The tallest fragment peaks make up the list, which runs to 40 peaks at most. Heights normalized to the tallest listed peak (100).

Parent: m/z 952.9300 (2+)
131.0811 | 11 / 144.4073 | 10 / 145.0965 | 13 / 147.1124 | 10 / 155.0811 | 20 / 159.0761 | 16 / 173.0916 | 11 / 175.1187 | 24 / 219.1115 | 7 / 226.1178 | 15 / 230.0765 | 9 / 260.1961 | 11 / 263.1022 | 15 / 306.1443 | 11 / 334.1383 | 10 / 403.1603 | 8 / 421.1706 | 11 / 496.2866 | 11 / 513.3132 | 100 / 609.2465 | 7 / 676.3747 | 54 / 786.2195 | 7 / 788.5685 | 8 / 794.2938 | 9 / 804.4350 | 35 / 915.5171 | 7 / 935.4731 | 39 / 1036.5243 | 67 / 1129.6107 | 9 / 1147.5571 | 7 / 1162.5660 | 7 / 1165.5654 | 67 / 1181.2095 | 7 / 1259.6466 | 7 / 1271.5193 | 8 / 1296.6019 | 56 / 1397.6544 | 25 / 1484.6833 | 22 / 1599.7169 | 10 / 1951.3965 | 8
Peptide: SAFDSTMETMQYPQIR - 99%
Formula: C81H125N21O28S2; Theoretical neutral mass: 1903.8444 Da; Error: +0.5 ppm; Matched intensity: 80%; Cleavages seen: 12 of 15; Protein match: ATP-citrate synthase (ACLY, A0A671XM43); Location: 579-594
Ions assigned:
a2 131.0811
b2 159.0761
y1 175.1187
internal AF 219.1115
internal PQ 226.1178
internal FD 263.1022
b3 306.1443
internal AFD 334.1383
b4-H2O 403.1603
b4 421.1706
y4-NH3 496.2866
y4 513.3132
b6 609.2465
y5 676.3747
y6 804.4350
y7 935.4731
y8 1036.5243
y9-H2O 1147.5571
y9 1165.5654
y10 1296.6019
y11 1397.6544
y12 1484.6833
y13 1599.7169

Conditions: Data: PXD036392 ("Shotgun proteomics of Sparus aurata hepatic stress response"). Taxon: Sparus aurata. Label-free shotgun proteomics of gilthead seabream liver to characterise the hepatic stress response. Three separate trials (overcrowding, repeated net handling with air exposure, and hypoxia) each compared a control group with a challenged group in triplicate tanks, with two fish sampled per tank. Recorded for this sample: material: liver; trial: overcrowding; time: 54 days. The enzyme used for digestion was trypsin. Instrument for these spectra: Q Exactive.